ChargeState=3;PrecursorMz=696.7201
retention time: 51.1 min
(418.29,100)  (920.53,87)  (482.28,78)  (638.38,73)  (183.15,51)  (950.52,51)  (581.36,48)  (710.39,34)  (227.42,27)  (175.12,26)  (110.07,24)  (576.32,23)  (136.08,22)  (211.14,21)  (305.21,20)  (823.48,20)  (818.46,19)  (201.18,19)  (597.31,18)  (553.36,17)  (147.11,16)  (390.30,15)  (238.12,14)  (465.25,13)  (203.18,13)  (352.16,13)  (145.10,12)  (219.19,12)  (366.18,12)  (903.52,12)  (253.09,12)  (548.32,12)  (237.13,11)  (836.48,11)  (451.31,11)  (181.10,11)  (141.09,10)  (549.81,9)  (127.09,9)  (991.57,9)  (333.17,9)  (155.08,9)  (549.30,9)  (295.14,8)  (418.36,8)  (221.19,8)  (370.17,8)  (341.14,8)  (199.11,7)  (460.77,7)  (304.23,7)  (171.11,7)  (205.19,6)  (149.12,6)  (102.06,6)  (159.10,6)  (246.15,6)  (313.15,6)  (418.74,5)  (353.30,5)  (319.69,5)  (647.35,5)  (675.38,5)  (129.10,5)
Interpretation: [iTRAQ8plex]-LYGPTNFAPIIN[Deamidated]HVAR
Assignment confidence: secure
Formula: C90[13C]7H150N25[15N]O25
Theoretical neutral mass: 2087.1471 Da
Precursor error: -4.1 ppm
Explained intensity: 75%
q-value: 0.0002
Measured neutral mass: 2087.138 Da
Residues the ladder does not order: P4-T5, H13-V14
Fragment assignments: immonium H 110.07, GP-28 internal 127.09, immonium Y 136.08, GP internal 155.08, VA internal 171.11, y(1) 175.12, PI-28 internal 183.15, PI internal 211.14, HV internal 237.13, y(2) 246.15, N[Deamidated]H internal 253.09, PTN-18 internal 295.14, PTN internal 313.15, N[Deamidated]HV internal 352.16, IN[Deamidated]H internal 366.18, GPTN internal 370.17, a(1) 390.30, b(1) 418.29, y(8)^2 460.77, y(4)-17 465.25, y(4) 482.28, a(2) 553.36, PIIN[Deamidated]H internal 576.32, b(2) 581.36, y(5) 597.31, b(3) 638.38, PIIN[Deamidated]HV internal 675.38, y(6) 710.39, b(5)-18 818.46, y(7) 823.48, b(5) 836.48, y(8)-17 903.52, y(8) 920.53, b(6) 950.52, y(9) 991.57

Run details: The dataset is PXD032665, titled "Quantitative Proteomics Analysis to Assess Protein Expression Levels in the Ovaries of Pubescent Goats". The material is from Capra hircus. Conditions of this sample: strain: Anhui white goat; material: ovary; itraq mix: prepubertal and pubertal ovaries. Protease for the digest: trypsin. The mass spectrometer was Q Exactive HF.